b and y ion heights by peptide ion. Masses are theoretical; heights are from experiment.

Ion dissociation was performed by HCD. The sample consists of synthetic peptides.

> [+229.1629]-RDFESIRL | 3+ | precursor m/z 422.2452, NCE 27
-----
132.102=14 <y1>,
193.639=12 <b1++>,
244.663=4 <y4++>,
251.153=100 <b2++>,
288.203=10 <y2>,
324.687=6 <b3++>,
389.208=28 <b4++>,
401.287=17 <y3>,
432.724=41 <b5++>,
488.319=88 <y4>,
617.362=22 <y5>,
764.430=36 <y6>
-----

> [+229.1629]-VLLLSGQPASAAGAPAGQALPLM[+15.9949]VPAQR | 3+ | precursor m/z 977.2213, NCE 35
-----
175.119=8 <y1>,
303.178=1 <y2>,
329.239=8 <b1>,
442.323=12 <b2>,
464.258=5 <y8++>,
471.267=29 <y4>,
555.407=21 <b3>,
570.336=9 <y5>,
668.491=31 <b4>,
717.371=4 <y6>,
732.903=2 <y14++>,
755.523=18 <b5>,
812.544=11 <b6>,
927.508=47 <y8>,
940.603=100 <b7>,
1037.656=1 <b8>,
1040.592=11 <y9>,
1108.693=8 <b9>,
1111.629=9 <y10>,
1195.725=6 <b10>,
1239.688=2 <y11>,
1266.762=5 <b11>,
1296.709=6 <y12>,
1337.799=6 <b12>,
1367.746=3 <y13>,
1394.820=9 <b13>,
1464.799=23 <y14>,
1465.858=27 <b14>,
1535.836=1 <y15>,
1592.858=2 <y16>,
1663.895=2 <y17>
-----

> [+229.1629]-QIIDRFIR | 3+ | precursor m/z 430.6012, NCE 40
-----
120.081=30 <imm(F)>,
175.119=86 <y1>,
288.203=15 <y2>,
296.190=34 <y4++>,
353.703=2 <y5++>,
358.229=100 <b1>,
410.245=4 <y6++>,
428.266=20 <b5++>,
435.271=26 <y3>,
466.787=7 <y7++>,
471.313=44 <b2>,
501.800=4 <b6++>,
584.397=7 <b3>,
591.373=3 <y4>,
699.424=11 <b4>,
819.484=3 <y6>,
932.568=4 <y7>
-----

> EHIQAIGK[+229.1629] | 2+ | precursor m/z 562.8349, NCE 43
-----
267.109=100 <b2>,
376.276=28 <y1>,
380.193=27 <b3>,
433.297=50 <y2>,
508.251=4 <b4>,
546.381=21 <y3>,
579.289=3 <b5>,
617.418=19 <y4>,
745.477=11 <y5>,
858.561=3 <y6>
-----

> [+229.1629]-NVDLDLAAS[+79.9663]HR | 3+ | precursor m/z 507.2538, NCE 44
-----
175.119=52 <y1>,
312.178=16 <y2>,
344.213=39 <b1>,
443.282=29 <b2>,
558.308=100 <b3>,
671.393=11 <b4>,
734.335=1 <y6>,
786.419=49 <b5>,
899.504=2 <b6>
-----